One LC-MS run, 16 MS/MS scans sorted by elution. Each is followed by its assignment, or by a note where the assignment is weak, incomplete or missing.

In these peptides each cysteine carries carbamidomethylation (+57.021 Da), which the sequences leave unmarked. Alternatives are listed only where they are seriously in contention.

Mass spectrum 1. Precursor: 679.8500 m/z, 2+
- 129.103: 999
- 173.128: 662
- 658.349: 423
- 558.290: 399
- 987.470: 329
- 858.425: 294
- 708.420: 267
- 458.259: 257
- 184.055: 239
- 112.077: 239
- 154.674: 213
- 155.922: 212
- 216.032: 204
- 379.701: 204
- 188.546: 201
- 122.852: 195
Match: TVK[+42.0106]EEAEKPER selected as M+1
Reliability: 0.25
Alternatives: [+42.0106]-TVKEEAEKPER selected as M+1 - 0.10
The site of the modification is ambiguous.
Neutral mass: 1357.685 Da (M+1 peak)
Labelled peaks (first sequence): a2 173.128; y5 658.349; y7 858.425; y8 987.470

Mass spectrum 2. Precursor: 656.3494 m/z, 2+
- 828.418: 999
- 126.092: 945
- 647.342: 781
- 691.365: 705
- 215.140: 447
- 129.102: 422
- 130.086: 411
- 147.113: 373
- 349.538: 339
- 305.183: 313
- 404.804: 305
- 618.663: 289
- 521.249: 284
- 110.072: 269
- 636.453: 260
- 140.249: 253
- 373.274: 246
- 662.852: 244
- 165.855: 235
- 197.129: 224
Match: ELAK[+42.0106]HAVSEGTK
Reliability: 0.90
Intensity explained: 71%; Bonds covered: 5 of 11; Neutral mass: 1310.684 Da
Labelled peaks: immonium H 110.072; immonium K(ac)-NH3 126.092; y1-H2O 129.102; y1-NH3 130.086; y1 147.113; a2 215.140; y3 305.183; y5 521.249; parent-H2O 2+ 647.342; y7 691.365; y8 828.418

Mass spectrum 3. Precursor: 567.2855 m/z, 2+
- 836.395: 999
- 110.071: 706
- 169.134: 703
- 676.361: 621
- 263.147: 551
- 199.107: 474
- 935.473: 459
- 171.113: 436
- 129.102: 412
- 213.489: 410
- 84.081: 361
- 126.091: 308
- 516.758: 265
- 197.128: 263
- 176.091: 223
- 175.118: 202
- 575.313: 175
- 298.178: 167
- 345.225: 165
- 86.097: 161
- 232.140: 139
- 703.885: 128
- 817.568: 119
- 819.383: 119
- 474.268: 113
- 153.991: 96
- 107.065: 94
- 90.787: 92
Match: TPVCTTELGR
Reliability: 0.99
Intensity explained: 60%; Bonds covered: 9 of 9; Neutral mass: 1132.556 Da
Labelled peaks: immonium L/I 86.097; PV-CO internal 169.134; a2 171.113; y1 175.118; PV internal 197.128; b2 199.107; y2 232.140; b3 298.178; y3 345.225; y4 474.268; y9 2+ 516.758; y5 575.313; y6 676.361; y7 836.395; y8 935.473

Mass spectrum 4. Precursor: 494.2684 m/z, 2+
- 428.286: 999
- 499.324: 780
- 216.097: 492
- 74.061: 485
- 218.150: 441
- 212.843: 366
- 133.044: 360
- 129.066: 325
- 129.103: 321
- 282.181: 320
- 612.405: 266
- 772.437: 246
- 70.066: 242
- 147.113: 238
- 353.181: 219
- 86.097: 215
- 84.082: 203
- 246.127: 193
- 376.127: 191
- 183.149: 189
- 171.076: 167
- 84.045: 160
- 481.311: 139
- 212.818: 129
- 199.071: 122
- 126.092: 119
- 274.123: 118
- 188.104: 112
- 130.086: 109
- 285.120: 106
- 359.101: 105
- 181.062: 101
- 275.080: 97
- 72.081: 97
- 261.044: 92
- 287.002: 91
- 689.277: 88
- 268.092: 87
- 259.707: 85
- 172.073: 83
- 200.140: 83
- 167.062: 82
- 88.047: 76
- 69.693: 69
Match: TNCLAPLAK
Reliability: 0.99
Intensity explained: 70%; Bonds covered: 6 of 8; Neutral mass: 986.522 Da
Labelled peaks: immonium P 70.066; a1 74.061; immonium K-NH3 84.082; immonium L/I 86.097; y1-H2O 129.103; y1-NH3 130.086; immonium C(cam) 133.044; y1 147.113; a2 188.104; b2-NH3 199.071; y2-H2O 200.140; b2 216.097; y2 218.150; CL-CO internal 246.127; CL internal 274.123; NC internal 275.080; LAP internal 282.181; b3-NH3 359.101; b3 376.127; y4 428.286; y5 499.324; y6 612.405; y7 772.437

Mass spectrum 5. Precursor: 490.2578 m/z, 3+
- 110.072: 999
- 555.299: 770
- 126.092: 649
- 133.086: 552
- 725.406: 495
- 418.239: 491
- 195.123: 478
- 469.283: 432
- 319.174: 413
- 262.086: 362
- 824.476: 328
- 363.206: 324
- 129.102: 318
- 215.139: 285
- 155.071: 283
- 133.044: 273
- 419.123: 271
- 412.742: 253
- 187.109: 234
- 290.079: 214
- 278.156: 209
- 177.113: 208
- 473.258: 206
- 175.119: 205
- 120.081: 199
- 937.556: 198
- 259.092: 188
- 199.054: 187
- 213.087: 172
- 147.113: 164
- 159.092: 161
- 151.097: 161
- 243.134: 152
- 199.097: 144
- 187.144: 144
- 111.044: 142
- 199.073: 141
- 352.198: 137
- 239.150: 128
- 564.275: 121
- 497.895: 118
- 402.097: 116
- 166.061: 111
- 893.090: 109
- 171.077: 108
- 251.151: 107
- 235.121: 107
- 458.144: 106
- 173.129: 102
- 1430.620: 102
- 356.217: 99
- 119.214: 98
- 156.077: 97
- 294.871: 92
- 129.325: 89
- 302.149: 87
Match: CEEILVK[+42.0106]HVGSR
Reliability: 0.99
Intensity explained: 57%; Bonds covered: 9 of 11; Neutral mass: 1467.752 Da
Labelled peaks: immonium H 110.072; immonium K(ac)-NH3 126.092; a1 133.044; y1 175.119; EI-CO internal 215.139; EI internal 243.134; EE internal 259.092; a2 262.086; y5 2+ 278.156; b2 290.079; y3-NH3 302.149; y3 319.174; EIL internal 356.217; y6 2+ 363.206; y7 2+ 412.742; y4 418.239; b3 419.123; y8 2+ 469.283; y5 555.299; y6 725.406; y7 824.476; y8 937.556

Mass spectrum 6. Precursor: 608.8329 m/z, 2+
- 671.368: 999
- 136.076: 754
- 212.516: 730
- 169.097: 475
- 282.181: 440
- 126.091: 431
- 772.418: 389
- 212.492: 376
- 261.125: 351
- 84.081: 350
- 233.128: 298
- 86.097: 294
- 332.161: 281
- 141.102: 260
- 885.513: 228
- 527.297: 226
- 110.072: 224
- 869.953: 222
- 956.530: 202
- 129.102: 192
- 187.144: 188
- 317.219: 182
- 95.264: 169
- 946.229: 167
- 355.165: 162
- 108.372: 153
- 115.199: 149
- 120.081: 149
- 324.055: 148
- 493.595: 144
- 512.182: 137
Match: YPALTPEQK[+42.0106]K
Reliability: 0.98
Intensity explained: 67%; Bonds covered: 6 of 9; Neutral mass: 1215.651 Da
Labelled peaks: immonium K-NH3 84.081; immonium L/I 86.097; immonium K(ac)-NH3 126.091; y1-H2O 129.102; immonium Y 136.076; PA-CO internal 141.102; PA internal 169.097; a2 233.128; b2 261.125; PAL internal 282.181; y2 317.219; b3 332.161; y9 2+ 527.297; y5 671.368; y6 772.418; y7 885.513; y8 956.530

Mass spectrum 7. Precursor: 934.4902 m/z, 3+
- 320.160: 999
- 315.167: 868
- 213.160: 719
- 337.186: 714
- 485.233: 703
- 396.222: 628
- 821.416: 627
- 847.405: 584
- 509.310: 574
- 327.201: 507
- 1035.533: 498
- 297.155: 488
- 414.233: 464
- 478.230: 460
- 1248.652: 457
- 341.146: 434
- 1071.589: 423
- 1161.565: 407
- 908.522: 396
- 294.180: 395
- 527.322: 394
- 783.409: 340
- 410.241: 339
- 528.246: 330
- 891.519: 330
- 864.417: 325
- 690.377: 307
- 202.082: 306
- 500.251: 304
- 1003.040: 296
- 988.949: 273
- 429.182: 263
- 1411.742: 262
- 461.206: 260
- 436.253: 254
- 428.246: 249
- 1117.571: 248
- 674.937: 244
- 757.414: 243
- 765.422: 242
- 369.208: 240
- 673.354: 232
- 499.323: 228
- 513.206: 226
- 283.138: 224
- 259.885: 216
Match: LVNSLYPDGSKPVK[+42.0106]VPENPPSM[+15.9949]VFK selected as M+1
Reliability: 0.60
Alternatives: LVNSLYPDGSK[+42.0106]PVKVPENPPSM[+15.9949]VFK selected as M+1 - 0.30
The site of the modification is ambiguous.
Neutral mass: 2800.449 Da (M+1 peak)
Labelled peaks (first sequence): b2 213.160; y2 294.180; NSL-H2O internal 297.155; NSL internal 315.167; b3 327.201; PEN internal 341.146; b4-H2O 396.222; b4 414.233; PPSM[+15.9949] internal 429.182; NSLY internal 478.230; PDGSK internal 485.233; a5 499.323; b5-H2O 509.310; b5 527.322; PPSM[+15.9949]V internal 528.246; b6-NH3 673.354; b6 690.377; y7 821.416; y10 1161.565

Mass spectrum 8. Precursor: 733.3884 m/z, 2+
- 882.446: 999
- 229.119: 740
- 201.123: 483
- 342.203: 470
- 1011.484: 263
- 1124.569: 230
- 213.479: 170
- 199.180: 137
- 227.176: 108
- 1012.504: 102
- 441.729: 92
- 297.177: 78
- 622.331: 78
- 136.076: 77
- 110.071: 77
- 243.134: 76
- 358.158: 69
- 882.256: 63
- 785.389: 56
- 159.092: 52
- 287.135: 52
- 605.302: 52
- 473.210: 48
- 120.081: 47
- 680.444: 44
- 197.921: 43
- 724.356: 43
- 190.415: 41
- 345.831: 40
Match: DLLLEPYNK[+42.0106]YR
Reliability: 0.99
Intensity explained: 80%; Bonds covered: 6 of 10; Neutral mass: 1464.762 Da
Labelled peaks: immonium Y 136.076; LL-CO internal 199.180; a2 201.123; LL internal 227.176; b2 229.119; LE internal 243.134; b3 342.203; y6 2+ 441.729; y4-NH3 605.302; y4 622.331; y5 785.389; y6 882.446; y7 1011.484; y8 1124.569

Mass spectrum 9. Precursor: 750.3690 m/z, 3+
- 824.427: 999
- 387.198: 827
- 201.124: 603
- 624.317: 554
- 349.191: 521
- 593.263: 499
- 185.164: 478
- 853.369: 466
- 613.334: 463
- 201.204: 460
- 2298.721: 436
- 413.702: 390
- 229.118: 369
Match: TGYRDPYTEQTISLFQAMK
Reliability: 0.90
Intensity explained: 52%; Bonds covered: 5 of 18; Neutral mass: 2248.085 Da
Labelled peaks: IS internal 201.124; y3 349.191; b5 593.263; y5 624.317; y7 824.427; b7 853.369

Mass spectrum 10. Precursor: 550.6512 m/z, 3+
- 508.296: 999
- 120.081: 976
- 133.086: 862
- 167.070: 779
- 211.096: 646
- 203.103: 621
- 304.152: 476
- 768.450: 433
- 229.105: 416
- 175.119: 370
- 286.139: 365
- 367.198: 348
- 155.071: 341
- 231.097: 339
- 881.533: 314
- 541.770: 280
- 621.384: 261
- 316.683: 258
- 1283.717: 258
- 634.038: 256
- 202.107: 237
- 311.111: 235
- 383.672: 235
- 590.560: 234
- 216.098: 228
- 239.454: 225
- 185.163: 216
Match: TETNLPLLFLPVHR
Reliability: 0.90
Intensity explained: 45%; Bonds covered: 6 of 13; Neutral mass: 1648.932 Da
Labelled peaks: immonium F 120.081; y1 175.119; a2 203.103; TN internal 216.098; b2 231.097; a3 304.152; y4 508.296; y5 621.384; y6 768.450; y7 881.533

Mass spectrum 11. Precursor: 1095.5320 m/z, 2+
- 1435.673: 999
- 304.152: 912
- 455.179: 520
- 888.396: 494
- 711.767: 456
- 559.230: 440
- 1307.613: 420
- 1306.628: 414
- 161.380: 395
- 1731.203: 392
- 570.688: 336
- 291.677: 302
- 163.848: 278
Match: QLDDLK[+42.0106]GAFASLSELHCDK selected as M+1
Reliability: 0.60
Neutral mass: 2189.049 Da (M+1 peak)
Labelled peaks: b4-NH3 455.179; y4 559.230; y7 888.396; y11 1306.628

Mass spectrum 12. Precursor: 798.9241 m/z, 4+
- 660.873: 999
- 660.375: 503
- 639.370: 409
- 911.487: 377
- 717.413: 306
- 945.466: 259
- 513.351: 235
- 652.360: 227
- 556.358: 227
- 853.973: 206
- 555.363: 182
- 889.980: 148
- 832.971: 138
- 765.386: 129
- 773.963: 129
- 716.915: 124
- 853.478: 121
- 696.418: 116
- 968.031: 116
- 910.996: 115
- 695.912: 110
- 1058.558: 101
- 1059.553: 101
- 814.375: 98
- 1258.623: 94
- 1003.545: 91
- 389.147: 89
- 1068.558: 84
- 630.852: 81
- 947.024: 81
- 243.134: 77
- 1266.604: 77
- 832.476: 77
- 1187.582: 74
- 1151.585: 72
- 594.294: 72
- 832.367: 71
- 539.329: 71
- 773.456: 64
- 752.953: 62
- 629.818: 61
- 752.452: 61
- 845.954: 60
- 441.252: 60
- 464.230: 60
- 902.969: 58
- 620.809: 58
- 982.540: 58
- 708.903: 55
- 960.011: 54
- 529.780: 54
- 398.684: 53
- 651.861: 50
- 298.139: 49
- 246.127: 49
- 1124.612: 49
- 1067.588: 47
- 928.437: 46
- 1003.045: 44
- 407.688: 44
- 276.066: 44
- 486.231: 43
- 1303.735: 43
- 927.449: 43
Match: KDGNASGTTLLEALDCILPPTRPTDK[+42.0106]PLR selected as M+1
Reliability: 0.90
Intensity explained: 58%; Bonds covered: 12 of 28; Neutral mass: 3191.667 Da (M+1 peak)
Labelled peaks: LDC internal 389.147; b9-H2O 2+ 407.688; b10-H2O 2+ 464.230; b5 486.231; b11 2+ 529.780; y4 555.363; b12 2+ 594.294; b13-H2O 2+ 620.809; b13 2+ 629.818; y11-NH3 2+ 651.861; y11-NH3 2+ isotope 652.360; y11 2+ 660.375; y11 2+ isotope 660.873; y12 2+ 716.915; y12 2+ isotope 717.413; y13 2+ 773.456; y13 2+ isotope 773.963; b9-H2O 814.375; b9 832.367; y14 2+ 853.478; y14 2+ isotope 853.973; y15 2+ 910.996; b10-H2O 927.449; b10-NH3 928.437; b10 945.466; y17 2+ 1003.045; y17 2+ isotope 1003.545; b11 1058.558; b11 isotope 1059.553; y18 2+ 1067.588; b12 1187.582; b13 1258.623

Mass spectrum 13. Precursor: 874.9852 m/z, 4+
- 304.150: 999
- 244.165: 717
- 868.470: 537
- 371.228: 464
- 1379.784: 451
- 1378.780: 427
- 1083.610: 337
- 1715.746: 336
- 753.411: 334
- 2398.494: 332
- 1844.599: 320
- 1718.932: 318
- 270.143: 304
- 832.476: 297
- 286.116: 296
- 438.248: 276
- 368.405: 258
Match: SLK[+42.0106]NLQLDYVDLYLIHFPVSVKPGEEVIPK selected as M+1
Reliability: 0.60
Neutral mass: 3495.912 Da (M+1 peak)
Labelled peaks: y2 244.165; b3 371.228; y7-H2O 753.411; y8 868.470; y13 1378.780; y13 isotope 1379.784

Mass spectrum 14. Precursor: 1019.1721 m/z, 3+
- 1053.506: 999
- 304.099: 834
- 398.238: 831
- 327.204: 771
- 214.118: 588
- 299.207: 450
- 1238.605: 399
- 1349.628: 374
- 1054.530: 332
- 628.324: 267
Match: [+43.0058]-LGLALNYSVFYYEIQNAPEQACHLAK
Reliability: 0.40
Neutral mass: 3054.494 Da
Labelled peaks: b2 214.118; a3 299.207; b3 327.204; b4 398.238; y5 628.324; y9 1053.506; y11 1238.605; y12-NH3 1349.628

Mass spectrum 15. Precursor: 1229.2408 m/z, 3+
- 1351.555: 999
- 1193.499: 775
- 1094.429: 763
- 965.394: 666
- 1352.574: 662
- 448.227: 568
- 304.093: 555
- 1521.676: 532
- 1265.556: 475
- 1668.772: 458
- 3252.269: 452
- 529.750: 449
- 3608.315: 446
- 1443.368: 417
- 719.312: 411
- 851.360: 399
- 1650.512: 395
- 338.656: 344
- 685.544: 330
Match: DAFDRNPELQNLLLDDFFK[+42.0106]SAVENCQDSWR selected as M+1
Reliability: 0.90
Intensity explained: 60%; Bonds covered: 10 of 29; Neutral mass: 3684.701 Da (M+1 peak)
Labelled peaks: y3 448.227; b9 2+ 529.750; b6 719.312; y6 851.360; y7 965.394; y8 1094.429; y9 1193.499; y11 1351.555; y12 1521.676; y13 1668.772

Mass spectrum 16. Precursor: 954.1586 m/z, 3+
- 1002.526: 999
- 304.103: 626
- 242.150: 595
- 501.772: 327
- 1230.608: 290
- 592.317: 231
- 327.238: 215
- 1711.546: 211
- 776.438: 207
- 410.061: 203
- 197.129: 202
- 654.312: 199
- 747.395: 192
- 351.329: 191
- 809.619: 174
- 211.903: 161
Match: GLALNFSVFYYEILNNPELACTLAK
Reliability: 0.60
Neutral mass: 2859.454 Da
Labelled peaks: b3 242.150; y9 2+ 501.772; y5 592.317; y7 776.438; y9 1002.526; y11 1230.608

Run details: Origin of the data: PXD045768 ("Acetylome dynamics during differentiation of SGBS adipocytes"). The analysed material came from Homo sapiens. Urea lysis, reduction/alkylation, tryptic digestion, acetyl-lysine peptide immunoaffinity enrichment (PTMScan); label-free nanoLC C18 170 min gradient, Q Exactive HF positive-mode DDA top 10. Sample details: strain: SGBS; material: differentiating adipocytes (cells); treatment: adipogenic differentiation; extract: acetyl-lysine immunoaffinity enriched peptides. The proteins underwent trypsin digestion. Source instrument: Q Exactive HF.